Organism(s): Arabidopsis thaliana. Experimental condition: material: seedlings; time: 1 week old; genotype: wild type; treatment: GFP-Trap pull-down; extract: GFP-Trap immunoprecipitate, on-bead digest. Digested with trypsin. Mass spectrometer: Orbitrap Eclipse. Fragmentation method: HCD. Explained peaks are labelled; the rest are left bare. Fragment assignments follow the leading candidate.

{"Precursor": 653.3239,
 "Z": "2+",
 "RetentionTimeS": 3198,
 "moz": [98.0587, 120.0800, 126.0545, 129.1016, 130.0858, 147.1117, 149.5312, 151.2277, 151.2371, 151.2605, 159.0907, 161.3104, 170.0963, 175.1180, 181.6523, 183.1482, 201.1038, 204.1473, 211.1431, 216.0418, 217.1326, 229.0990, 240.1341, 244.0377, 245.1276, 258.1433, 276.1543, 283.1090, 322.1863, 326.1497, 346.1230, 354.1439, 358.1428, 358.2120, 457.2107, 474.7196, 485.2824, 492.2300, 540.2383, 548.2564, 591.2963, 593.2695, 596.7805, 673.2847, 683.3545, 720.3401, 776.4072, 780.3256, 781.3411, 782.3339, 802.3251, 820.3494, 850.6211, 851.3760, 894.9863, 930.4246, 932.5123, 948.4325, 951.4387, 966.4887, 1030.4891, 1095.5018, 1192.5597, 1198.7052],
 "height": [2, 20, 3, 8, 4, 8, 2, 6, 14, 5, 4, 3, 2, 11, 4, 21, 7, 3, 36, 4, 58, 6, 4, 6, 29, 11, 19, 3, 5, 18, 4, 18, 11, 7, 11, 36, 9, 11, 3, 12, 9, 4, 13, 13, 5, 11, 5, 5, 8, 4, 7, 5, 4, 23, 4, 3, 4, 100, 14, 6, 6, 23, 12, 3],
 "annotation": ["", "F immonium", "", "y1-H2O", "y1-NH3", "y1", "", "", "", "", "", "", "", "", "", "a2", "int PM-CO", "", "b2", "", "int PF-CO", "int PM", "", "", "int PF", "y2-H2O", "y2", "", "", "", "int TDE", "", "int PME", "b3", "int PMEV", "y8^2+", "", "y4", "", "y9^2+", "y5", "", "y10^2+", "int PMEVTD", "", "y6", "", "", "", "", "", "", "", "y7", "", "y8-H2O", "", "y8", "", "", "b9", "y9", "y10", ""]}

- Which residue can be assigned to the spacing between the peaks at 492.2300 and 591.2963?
  It works out to 99.0663, which fits valine (V) (residue mass 99.0684).

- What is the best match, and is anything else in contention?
  * IPFPMEVTDEK, probability 99%

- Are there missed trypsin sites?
  It has none.

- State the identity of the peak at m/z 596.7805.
  At m/z 596.7805 the ion is y10^2+, which denotes the last 10 residues (PFPMEVTDEK), charge 2+.